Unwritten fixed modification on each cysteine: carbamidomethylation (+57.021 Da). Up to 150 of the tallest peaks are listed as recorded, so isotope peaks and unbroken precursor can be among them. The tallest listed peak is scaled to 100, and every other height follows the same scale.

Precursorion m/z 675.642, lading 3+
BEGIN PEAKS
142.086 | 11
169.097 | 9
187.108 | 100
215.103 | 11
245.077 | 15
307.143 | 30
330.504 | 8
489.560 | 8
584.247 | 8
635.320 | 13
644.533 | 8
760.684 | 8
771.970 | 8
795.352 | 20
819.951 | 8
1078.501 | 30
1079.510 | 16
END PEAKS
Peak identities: 307.143: y2 +CK; 635.320: y6; 795.352: y7 +C; 1078.501: y10 +PSV; 215.103: b2 +DV; 187.108: a2; 245.077: int. DE; 1079.510: y10 iso1
Candidate: DVDECSLKPSVCGTAVCK [90%]
Mods: only the fixed ones; Intensity explained: 76%; Backbone bonds with an ion: 5 of 17; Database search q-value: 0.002; Measured neutral mass: 2023.904 Da

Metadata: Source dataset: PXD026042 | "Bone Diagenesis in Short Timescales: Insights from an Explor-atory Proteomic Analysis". Sample origin: Rattus rattus. Exploratory bottom-up proteomics of rat limb bones to see how post-mortem conditions affect bone protein decay over short forensic timescales. Whole carcasses and excised fleshed limbs were exposed on a plastic surface, and defleshed bones were buried in soil. Samples were retrieved at intervals over 28 weeks, with 0-week controls. Bone decalcified in 10% formic acid; the insoluble pellet was extracted with guanidine hydrochloride, buffer-exchanged, reduced, alkylated, trypsin-digested and C18-desalted; nanoLC-MS/MS on a Q Exactive Plus with a top-10 DDA method. Conditions of this sample: material: limb bone; extract: acid-insoluble guanidine hydrochloride extract. Peptides were generated by digestion with trypsin.